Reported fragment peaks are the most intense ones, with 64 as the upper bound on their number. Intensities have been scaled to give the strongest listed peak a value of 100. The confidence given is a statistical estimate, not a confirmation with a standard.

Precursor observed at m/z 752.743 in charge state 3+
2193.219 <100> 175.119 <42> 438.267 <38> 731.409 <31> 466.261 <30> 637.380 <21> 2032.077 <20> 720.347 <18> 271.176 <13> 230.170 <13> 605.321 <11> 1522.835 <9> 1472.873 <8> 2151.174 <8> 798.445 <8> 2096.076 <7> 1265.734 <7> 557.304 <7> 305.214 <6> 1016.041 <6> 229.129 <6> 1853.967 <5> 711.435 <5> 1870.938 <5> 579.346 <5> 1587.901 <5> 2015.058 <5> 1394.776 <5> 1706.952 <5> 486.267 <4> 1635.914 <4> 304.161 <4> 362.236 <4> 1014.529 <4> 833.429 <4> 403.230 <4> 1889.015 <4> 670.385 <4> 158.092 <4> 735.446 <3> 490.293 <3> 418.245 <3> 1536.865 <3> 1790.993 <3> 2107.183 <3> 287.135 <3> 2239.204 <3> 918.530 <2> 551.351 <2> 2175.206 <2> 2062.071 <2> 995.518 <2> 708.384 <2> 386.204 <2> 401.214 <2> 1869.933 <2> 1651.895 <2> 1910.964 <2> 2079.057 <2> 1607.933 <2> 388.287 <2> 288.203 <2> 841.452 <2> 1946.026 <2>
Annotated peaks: 158.092 (y1-NH3+) | 175.119 (y1+) | 287.135 (y2-NH3+) | 304.161 (y2+) | 305.214 (tag ion) | 362.236 (b1+) | 386.204 (y3-NH3+) | 403.230 (y3+) | 486.267 (y4-CH4SO+) | 490.293 (b2+) | 557.304 (y5-CH4SO+) | 605.321 (b3+) | 670.385 (y6-CH4SO+) | 720.347 (b4+) | 731.409 (prec-CH4SO+++) | 798.445 (y7-CH4SO+) | 833.429 (b5+) | 1265.734 (b6+) | 1394.776 (b7+) | 1472.873 (y10-CH4SO+) | 1522.835 (b8+) | 1536.865 (y10+) | 1587.901 (y11-CH4SO+) | 1607.933 (a9+) | 1635.914 (b9+) | 1651.895 (y11+) | 1706.952 (b10+)
Proposed peptide: [+304.2071]-GQDDLK[+304.2071]EQLAM[+15.9949]VER - very strong
Modified residues: a TMTpro tag on the N-terminus, a TMTpro tag on K6 and oxidation on M11; Molecular formula: C83[13C]14H164N22[15N]4O32S; Calculated mass: 2255.2077 Da; Bonds covered: 13 of 13; Observed mass: 2255.207 Da

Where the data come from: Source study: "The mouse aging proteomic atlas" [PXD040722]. Sampled organism(s): Mus musculus. Sample details: strain: C57BL/6J; genotype: wild type; mixed in run: ages 6, 15, 24 and 30 months. Protein digestion was performed with trypsin. Acquisition was done on Orbitrap Fusion Lumos.